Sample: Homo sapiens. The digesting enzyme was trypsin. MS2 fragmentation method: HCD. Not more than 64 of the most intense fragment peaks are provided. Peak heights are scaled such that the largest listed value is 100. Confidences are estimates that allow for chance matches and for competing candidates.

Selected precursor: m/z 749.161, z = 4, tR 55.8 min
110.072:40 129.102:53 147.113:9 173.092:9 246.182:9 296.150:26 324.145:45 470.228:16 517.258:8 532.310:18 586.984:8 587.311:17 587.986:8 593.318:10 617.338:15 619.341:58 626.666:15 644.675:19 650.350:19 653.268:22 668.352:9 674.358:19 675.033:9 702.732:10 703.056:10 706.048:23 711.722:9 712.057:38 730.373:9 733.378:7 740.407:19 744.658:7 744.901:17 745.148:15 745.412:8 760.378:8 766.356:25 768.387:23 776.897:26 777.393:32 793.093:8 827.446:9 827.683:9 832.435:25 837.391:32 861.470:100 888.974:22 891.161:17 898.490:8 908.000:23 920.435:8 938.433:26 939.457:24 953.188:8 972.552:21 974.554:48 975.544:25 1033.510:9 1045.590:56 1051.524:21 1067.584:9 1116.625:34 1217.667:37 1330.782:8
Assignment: HWEAELATLKGNNAKLTAALLESTANVK (99%)
Molecular formula: C132H217N37O42
Calculated monoisotopic mass: 2992.5982 Da
Cleavages seen: 18 of 27
From protein: Homer protein homolog 1 (HOMER1, Q86YM7)
Protein's organism: Homo sapiens
Residues the ladder does not order: H1-W2, E3-E5, G11-A14, L21-E22, T24-N26
Fragment ions: 110.072 (Imm-H) | 129.102 (y(1)-H2O) | 147.113 (y(1)) | 173.092 (int. AT) | 246.182 (y(2)) | 296.150 (a(2)) | 324.145 (b(2)) | 517.258 (b(9)-H2O 2+) | 532.310 (y(5)) | 619.341 (y(6)) | 626.666 (b(17) 3+) | 650.350 (b(18) 3+) | 653.268 (b(5)) | 711.722 (b(20) 3+) | 730.373 (y(7)-H2O) | 744.658 (p-H2O 4+) | 744.901 (p-NH3 4+) | 745.148 (p-NH3 4+ iso1) | 766.356 (b(6)) | 768.387 (b(14) 2+) | 832.435 (b(15) 2+) | 837.391 (b(7)) | 861.470 (y(8)) | 888.974 (b(16) 2+) | 908.000 (y(18) 2+) | 920.435 (b(8)-H2O) | 938.433 (b(8)) | 974.554 (y(9)) | 1033.510 (b(9)-H2O) | 1045.590 (y(10)) | 1051.524 (b(9)) | 1116.625 (y(11)) | 1217.667 (y(12))